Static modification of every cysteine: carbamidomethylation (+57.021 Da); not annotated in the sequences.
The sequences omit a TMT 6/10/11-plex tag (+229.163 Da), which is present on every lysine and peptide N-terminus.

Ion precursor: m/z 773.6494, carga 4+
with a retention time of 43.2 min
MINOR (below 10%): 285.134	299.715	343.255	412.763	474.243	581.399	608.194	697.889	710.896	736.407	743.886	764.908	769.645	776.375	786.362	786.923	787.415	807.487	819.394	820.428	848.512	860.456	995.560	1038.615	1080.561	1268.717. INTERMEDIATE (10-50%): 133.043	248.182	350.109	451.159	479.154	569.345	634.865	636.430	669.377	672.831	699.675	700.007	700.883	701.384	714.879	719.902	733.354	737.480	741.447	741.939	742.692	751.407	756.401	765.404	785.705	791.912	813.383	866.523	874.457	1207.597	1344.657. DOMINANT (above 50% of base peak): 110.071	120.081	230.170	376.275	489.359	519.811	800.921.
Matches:
1) LVRPEVDVMCTAFHDN(-17.03)EETFLK, probability 0.75
2) another sequence or form, probability 0.25
Observed mass: 3090.568 Da
Labelled peaks: imm H at 110.071, imm F at 120.081, imm C(cam) at 133.043, tag ion at 230.170, internal FH at 285.134, b3(2+) at 299.715, b1 at 343.255, internal HDN(-17.03) at 350.109, y1 at 376.275, b5(2+) at 412.763, internal HDN(-17.03)E at 479.154, y2 at 489.359, b7(2+) at 519.811, b8(2+) at 569.345, b3-NH3 at 581.399, b9(2+) at 634.865, y3 at 636.430, y9(2+) at 672.831, b16(3+) at 699.675, b16(3+) iso1 at 700.007, b10(2+) at 714.879, y4 at 737.480, b17(3+) at 742.692, b11-H2O(2+) at 756.401, b11(2+) at 765.404, b18(3+) at 785.705, b12-H2O(2+) at 791.912, b12(2+) at 800.921, b5-NH3 at 807.487, b19(3+) at 819.394, y5-H2O at 848.512, y5 at 866.523, b13(2+) at 874.457, y6 at 995.560, b7 at 1038.615, y8 at 1207.597, b9 at 1268.717, y9 at 1344.657

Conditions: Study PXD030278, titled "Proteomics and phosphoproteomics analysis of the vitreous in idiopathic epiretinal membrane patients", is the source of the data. The material is from Homo sapiens. Sample details: material: vitreous humor. Digestion enzyme: trypsin. Fragmentation: HCD; instrument: Orbitrap Exploris 480.